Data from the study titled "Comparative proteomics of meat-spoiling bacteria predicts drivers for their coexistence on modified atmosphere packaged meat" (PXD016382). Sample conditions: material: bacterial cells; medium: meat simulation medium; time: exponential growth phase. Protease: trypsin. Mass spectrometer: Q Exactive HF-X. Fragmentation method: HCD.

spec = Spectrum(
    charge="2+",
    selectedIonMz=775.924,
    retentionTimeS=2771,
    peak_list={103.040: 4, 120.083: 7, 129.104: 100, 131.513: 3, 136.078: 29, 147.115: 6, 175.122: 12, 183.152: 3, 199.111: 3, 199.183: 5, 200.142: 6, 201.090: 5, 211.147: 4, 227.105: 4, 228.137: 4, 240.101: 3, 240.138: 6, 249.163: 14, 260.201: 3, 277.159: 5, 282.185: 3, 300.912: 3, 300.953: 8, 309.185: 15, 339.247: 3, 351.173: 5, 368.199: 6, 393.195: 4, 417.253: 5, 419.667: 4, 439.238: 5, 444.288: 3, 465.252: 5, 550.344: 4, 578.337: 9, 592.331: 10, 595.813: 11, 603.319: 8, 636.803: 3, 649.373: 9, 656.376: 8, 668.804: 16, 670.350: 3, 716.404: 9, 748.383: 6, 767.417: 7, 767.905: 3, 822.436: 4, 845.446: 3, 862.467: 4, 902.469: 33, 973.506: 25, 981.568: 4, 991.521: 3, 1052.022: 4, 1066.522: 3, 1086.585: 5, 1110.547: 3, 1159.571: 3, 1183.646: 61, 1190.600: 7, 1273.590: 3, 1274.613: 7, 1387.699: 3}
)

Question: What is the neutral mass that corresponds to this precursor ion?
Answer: 1549.833 Da, from (m/z − 1.00728) × 2.

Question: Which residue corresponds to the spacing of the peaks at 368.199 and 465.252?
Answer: A gap of 97.053 fits proline (P), residue mass 97.053.

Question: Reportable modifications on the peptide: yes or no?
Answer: Yes, as follows: cyclisation to pyroglutamate on the N-terminus.

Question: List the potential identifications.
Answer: (pyro)-QQKPLAGELGEIER
Chance of being right: 99%

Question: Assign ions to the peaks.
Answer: 1183.646 -> y11, 902.469 -> y8, 973.506 -> y9, 175.122 -> y1, 592.331 -> y11++, 649.373 -> b6, 578.337 -> b5, 716.404 -> y6, 656.376 -> y12++, 603.319 -> y5, 767.417 -> parent-NH3++, 368.199 -> b3, 351.173 -> b3-NH3, 417.253 -> y3, 465.252 -> b4, 1086.585 -> y10, 550.344 -> a5, 845.446 -> y7, 282.185 -> int(PLA), 240.101 -> b2

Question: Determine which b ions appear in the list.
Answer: b2, b3, b4, b5 and b6.

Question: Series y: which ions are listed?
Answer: y1, y3, y5, y6, y7, y8, y9, y10, y11 and y12.

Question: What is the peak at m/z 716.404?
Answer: The identity of the m/z 716.404 peak is y6: the last 6 residues (LGEIER), charge 1+.